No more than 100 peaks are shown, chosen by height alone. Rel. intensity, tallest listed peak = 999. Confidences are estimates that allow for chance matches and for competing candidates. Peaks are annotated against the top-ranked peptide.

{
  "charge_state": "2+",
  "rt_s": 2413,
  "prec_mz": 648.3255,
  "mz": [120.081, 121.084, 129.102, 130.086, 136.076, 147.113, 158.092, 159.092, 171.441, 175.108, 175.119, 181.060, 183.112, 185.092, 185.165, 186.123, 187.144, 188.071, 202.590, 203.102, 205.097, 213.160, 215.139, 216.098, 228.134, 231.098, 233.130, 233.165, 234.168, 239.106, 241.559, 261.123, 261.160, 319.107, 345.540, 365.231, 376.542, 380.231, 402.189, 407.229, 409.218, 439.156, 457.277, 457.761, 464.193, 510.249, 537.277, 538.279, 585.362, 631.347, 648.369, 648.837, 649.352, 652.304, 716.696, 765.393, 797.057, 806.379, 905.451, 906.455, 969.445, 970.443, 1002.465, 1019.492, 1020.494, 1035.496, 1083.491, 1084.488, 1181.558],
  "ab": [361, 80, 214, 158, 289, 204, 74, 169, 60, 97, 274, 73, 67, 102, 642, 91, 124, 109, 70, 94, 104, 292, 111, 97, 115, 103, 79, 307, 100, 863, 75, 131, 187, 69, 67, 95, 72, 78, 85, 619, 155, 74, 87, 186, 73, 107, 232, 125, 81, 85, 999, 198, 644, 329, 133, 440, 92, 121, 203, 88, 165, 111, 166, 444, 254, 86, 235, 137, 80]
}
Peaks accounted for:
185.165	a2
1019.492	y9-CH4SO
765.393	y6
120.081	Imm-F
652.304	y5
213.160	b2
175.119	y1
1020.494	y9-CH4SO iso1
1083.491	y9
537.277	y4
905.451	y8-CH4SO
969.445	y8
409.218	y3
1084.488	y9 iso1
538.279	y4 iso1
970.443	y8 iso1
906.455	y8-CH4SO iso1
121.084	Imm-F iso1
158.092	y1-NH3
319.107	int NGM(ox)
Sequences that fit:
1. VLNGM(ox)LDQSFR | almost certain, 99%
Modifications: oxidation on M5
Chemical formula: C55H90N16O18S
Precursor mass error: +1.9 ppm
Bonds covered: 7 of 10
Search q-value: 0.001
Protein match: DNA-dependent protein kinase catalytic subunit (PRKDC, P78527)
Organism: Homo sapiens
Peptide ends: one end was not made by the enzyme
Order not shown by the fragments: V1-L2, G4-M5, S9-F10

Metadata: organism=Homo sapiens. Sample details: strain: SMS-CTR; material: rhabdomyosarcoma cell line; genotype: HRAS Q61K mutant; extract: multiplexed kinase inhibitor bead enrichment. The proteins had been digested by trypsin. For these measurements the instrument was Q Exactive HF and fragmentation was done by HCD.